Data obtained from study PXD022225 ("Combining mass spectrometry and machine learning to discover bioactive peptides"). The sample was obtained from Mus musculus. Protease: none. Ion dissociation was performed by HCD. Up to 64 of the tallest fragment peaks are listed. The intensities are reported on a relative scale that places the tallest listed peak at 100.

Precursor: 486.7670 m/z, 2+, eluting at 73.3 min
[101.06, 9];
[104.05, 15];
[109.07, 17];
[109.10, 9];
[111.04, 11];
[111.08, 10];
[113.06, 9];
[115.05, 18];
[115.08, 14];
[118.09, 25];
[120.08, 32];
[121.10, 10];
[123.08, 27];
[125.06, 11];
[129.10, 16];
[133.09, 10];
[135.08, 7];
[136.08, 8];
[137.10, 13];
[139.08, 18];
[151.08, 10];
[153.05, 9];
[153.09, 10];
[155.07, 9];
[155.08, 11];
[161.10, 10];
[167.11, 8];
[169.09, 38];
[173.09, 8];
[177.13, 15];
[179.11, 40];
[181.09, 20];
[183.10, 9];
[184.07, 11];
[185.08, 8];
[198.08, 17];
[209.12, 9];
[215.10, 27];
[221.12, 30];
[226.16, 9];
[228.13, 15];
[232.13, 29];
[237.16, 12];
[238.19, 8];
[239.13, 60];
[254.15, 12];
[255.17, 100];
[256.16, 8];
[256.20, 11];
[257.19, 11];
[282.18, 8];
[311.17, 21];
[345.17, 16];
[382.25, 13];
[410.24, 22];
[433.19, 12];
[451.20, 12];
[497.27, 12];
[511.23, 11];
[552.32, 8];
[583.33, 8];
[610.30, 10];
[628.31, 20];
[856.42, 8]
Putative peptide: PGVGVSMLNV
Certainty: 99%
Next best: none close
Calculated monoisotopic mass: 971.5110 Da; Matched intensity: 22%; Cleavages seen: 8 of 9; Observed mass: 971.519 Da
Assignments: 232.13 y2+, 215.10 y2-NH3+, 118.09 y1+, 410.24 b5+, 311.17 b4+, 628.31 b7+, 104.05 immonium M, 382.25 a5+, 254.15 b3+, 497.27 b6+, 155.08 b2+, 610.30 b7-H2O+, 226.16 a3+